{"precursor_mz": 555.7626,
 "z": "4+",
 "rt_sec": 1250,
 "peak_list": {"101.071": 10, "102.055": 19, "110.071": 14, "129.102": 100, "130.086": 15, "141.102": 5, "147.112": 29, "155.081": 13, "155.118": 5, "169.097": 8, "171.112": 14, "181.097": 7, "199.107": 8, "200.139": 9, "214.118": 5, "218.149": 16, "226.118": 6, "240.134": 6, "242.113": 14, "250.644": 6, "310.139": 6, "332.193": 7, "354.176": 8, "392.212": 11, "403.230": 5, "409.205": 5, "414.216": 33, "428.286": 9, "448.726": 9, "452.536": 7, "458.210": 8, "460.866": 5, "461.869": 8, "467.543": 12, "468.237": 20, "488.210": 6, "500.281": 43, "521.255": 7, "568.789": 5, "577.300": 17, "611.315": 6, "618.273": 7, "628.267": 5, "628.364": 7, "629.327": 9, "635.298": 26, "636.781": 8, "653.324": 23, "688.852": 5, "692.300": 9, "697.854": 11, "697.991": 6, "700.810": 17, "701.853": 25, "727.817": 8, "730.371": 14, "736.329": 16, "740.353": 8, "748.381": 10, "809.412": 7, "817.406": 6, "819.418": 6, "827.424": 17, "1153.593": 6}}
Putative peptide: KADEDHYREQQALNESSAK as its M+1 isotope
Chance of being right: 0.90
PTMs: none; Formula: C91H143N29O36; Calculated mass: 2218.0251 Da; Share of listed intensity explained: 46%; Bonds covered: 9 of 18; Species: Homo sapiens; Precursor neutral mass: 2219.021 Da (M+1 peak)
Fragment assignments:
- imm(Q), 101.071
- imm(E), 102.055
- imm(H), 110.071
- y1-H2O+, 129.102
- y1-NH3+, 130.086
- y1+, 147.112
- b2+, 200.139
- y2+, 218.149
- y4+, 392.212
- b11+++, 467.543
- y5+, 521.255
- y6-NH3+, 618.273
- b10-NH3++, 628.267
- y6+, 635.298
- b10++, 636.781
- b11-NH3++, 692.300
- b11++, 700.810
- b12-NH3++, 727.817
- y7-H2O+, 730.371
- b12++, 736.329
- y7+, 748.381
- y8+, 819.418
Probably co-isolated: KNQKPSQVNGAPGSPTEPAGQK (4+, m/z 555.79): y3+ 332.193, y4+ 403.230, y5+ 500.281, y6+ 629.327, y8+ 827.424

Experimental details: The sample analysed here came from Homo sapiens. Conditions of this sample: method: strong cation exchange fractionation; extract: strong cation exchange peptide fraction; fraction: SCX fraction 5. Proteins were cut into peptides with trypsin. The method of fragmentation was HCD.